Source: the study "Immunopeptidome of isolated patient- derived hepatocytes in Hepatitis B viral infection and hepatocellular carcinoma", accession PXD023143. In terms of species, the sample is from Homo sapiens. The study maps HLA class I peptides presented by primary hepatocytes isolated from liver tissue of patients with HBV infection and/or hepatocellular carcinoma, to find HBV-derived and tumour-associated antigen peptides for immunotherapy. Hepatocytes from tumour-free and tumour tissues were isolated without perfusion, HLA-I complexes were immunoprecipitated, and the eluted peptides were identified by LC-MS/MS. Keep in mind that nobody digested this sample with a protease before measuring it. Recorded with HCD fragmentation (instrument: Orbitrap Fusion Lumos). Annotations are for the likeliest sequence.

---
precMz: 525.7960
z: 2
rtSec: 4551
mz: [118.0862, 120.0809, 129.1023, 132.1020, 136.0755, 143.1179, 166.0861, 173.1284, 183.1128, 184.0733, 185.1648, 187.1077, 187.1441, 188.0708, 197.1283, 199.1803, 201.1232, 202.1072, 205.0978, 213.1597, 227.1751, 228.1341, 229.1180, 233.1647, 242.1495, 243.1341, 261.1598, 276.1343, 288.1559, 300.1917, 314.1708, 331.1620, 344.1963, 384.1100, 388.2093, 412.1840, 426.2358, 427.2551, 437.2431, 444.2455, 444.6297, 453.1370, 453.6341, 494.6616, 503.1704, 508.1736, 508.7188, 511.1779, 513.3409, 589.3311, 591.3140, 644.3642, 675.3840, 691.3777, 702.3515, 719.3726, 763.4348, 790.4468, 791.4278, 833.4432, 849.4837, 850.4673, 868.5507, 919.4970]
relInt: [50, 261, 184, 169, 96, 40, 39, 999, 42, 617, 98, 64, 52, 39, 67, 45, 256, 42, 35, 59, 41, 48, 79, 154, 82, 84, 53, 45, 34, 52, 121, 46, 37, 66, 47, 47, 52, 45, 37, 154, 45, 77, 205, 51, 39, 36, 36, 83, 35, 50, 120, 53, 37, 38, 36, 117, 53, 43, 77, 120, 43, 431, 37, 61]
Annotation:
ion	m/z
y1	132.1020
y6	763.4348
y7	850.4673
b2	201.1232
b3	288.1559
b6	644.3642
b7	791.4278
b8	919.4970
y2-H2O	242.1495
y2-NH3	243.1341
y7-NH3	833.4432
b2-H2O	183.1128
b6-NH3^2+	314.1708
a2	173.1284
internal IF-CO	233.1647
internal IF	261.1598
internal FQ	276.1343
internal SDK	331.1620
internal LSDK	444.2455
immonium F	120.0809
Likeliest peptide: SLSDKIFQL
Certainty: almost certain
Mods: none; Formula: C48H79N11O15; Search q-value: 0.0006; Protein: Collagen alpha-1(XXVIII) chain (COL28A1, Q2UY09); Protein positions: 73-81; Organism: Homo sapiens; Precursor neutral mass: 1049.577 Da